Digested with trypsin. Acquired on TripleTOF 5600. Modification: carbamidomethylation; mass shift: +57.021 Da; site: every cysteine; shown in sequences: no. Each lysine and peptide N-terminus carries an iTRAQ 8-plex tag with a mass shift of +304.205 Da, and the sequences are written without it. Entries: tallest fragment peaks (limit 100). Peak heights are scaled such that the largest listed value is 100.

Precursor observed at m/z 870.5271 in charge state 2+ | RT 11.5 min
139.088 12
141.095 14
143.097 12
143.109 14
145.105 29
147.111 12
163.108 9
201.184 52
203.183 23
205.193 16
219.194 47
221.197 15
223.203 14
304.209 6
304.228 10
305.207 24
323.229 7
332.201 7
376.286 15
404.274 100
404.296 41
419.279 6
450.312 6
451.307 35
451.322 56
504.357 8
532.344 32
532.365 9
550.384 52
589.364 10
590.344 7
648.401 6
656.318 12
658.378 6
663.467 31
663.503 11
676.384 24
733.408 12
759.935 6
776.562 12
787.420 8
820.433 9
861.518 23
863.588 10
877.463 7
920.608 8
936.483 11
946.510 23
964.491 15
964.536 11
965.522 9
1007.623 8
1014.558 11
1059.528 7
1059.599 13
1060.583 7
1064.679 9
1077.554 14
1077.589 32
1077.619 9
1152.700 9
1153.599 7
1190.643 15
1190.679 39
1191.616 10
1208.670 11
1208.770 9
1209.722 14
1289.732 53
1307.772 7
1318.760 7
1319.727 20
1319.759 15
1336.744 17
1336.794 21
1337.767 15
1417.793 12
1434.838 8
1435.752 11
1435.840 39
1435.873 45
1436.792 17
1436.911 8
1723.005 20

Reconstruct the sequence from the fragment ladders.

A neutral mass of 1739.040 Da follows from the precursor at m/z 870.5271 with charge 2+.

Beginning at water plus a proton (19.018), read the y ions from the C-terminus:
y1 451.322: +432.304 = K(+304.21)
y2 550.384: +99.062 = V
y3 663.467: +113.083 = L/I
y4 776.562: +113.095 = L/I
y5 863.588: +87.026 = S
y6 920.608: +57.020 = G
y7 1007.623: +87.015 = S
From the last y ion to the whole peptide (MH+): 732.42 = a stretch that the mass alone does not identify

Starting from a proton (1.007), the b series reads from the N-terminus:
b1 404.274: +403.267 = V with the terminal +304.21
b2 532.344: +128.070 = Q
b3 589.364: +57.020 = G
b4 676.384: +87.020 = S
b5 733.408: +57.024 = G
b6 820.433: +87.025 = S
b7 877.463: +57.030 = G
b8 964.491: +87.028 = S
b9 1077.589: +113.098 = L/I
b10 1190.679: +113.090 = L/I
b11 1289.732: +99.053 = V
Remaining mass between the last b ion and MH+ - H2O: 432.30 = K(+304.21)

The match is VQGSGSGSIIVK (calculated mass 1739.040 Da). Note that the steps do not separate L from I.

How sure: 0.99
Ion assignments:
451.322	y1
550.384	y2
663.467	y3
776.562	y4
863.588	y5
920.608	y6
1007.623	y7
1064.679	y8
1336.794	y11
404.274	b1
532.344	b2
589.364	b3
676.384	b4
733.408	b5
820.433	b6
877.463	b7
964.491	b8
1077.589	b9
1190.679	b10
1289.732	b11
1318.760	y11-H2O
1319.759	y11-NH3
658.378	b4-H2O
376.286	a1
648.401	a4
861.518	precursor-H2O++